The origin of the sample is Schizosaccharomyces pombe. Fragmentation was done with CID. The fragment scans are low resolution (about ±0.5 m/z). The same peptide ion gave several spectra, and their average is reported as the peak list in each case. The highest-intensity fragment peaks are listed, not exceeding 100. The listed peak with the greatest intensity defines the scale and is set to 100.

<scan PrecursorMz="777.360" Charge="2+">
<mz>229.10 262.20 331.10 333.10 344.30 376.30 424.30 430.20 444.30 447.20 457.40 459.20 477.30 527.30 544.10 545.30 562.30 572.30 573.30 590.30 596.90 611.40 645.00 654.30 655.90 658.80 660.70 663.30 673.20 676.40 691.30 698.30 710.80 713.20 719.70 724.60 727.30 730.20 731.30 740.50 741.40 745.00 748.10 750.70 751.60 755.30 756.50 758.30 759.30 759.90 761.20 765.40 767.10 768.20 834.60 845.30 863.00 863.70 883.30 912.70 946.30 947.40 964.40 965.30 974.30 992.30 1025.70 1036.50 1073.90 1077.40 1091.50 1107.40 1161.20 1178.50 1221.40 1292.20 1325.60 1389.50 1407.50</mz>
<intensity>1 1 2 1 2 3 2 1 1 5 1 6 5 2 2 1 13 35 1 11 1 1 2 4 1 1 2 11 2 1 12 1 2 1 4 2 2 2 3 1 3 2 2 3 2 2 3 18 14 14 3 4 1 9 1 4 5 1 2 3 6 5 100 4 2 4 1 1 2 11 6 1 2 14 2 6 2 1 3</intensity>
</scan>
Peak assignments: b3 at 376.30, y4 at 447.20, b4-H2O at 459.20, b4 at 477.30, y5-H2O at 544.10, y5 or a5 at 562.30, b5-H2O at 572.30, b5-H2O M+1 at 573.30, b5 at 590.30, y11-H2O^2+ at 654.30, y11^2+ at 663.30, y6 at 691.30, b6-H2O at 758.30, y7-NH3 at 761.20, p-H2O^2+ at 768.20, b7-H2O at 845.30, y8-H2O at 946.30, y8 at 964.40, y8 M+1 at 965.30, b8-H2O at 974.30, b8 at 992.30, y9 at 1077.40, y10 at 1178.50, y11 at 1325.60, b12 at 1407.50
Peptide call: DLFTIWSEDNADK (prob. 99%)
PTMs: none
Chemical formula: C69H100N16O25
Theoretical neutral mass: 1552.7046 Da
Order not fixed by the main ion series: D1-L2, W6-S7, N10-D12